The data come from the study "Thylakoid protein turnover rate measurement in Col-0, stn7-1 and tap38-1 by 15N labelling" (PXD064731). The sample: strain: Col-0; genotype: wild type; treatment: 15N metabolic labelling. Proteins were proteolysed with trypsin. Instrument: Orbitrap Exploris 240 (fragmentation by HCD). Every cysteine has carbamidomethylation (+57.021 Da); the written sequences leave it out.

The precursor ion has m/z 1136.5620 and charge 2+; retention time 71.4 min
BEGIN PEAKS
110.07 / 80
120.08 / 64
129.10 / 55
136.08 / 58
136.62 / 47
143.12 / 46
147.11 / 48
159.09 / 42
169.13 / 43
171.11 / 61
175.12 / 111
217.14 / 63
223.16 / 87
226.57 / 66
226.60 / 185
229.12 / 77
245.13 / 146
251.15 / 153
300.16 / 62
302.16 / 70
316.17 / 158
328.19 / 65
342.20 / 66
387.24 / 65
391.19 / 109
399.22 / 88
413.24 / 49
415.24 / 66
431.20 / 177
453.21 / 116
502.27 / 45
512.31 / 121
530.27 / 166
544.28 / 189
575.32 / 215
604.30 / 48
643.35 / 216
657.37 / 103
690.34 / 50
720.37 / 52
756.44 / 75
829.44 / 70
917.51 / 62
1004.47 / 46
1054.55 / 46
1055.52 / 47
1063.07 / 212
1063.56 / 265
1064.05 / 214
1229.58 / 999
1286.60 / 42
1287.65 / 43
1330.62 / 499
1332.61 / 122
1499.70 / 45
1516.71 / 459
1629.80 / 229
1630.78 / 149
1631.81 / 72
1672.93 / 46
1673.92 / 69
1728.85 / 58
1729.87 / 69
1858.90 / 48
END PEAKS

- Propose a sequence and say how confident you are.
  IMAVEVLWTPQNEADALSER
Match probability: 0.90

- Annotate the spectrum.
  y11 1229.58 | y12 1330.62 | y13 1516.71 | y14 1629.80 | b6 643.35 | y5 575.32 | b5 544.28 | internal MAVE 431.20 | b3 316.17 | b2 245.13 | y1 175.12 | y3 391.19 | internal AVEV 399.22 | internal VE 229.12 | b7 756.44 | internal MAV 302.16 | internal EVL 342.20 | b4 415.24 | a4 387.24 | internal VEV 328.19 | a2 217.14 | internal AVE 300.16 | internal AV 171.11 | y15 1728.85 | y6 690.34 | internal AV-CO 143.12 | y9 1004.47 | y13-NH3 1499.70 | imm. W 159.09

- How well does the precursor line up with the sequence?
  Calculated m/z 1136.5675 implies an error of -4.9 ppm.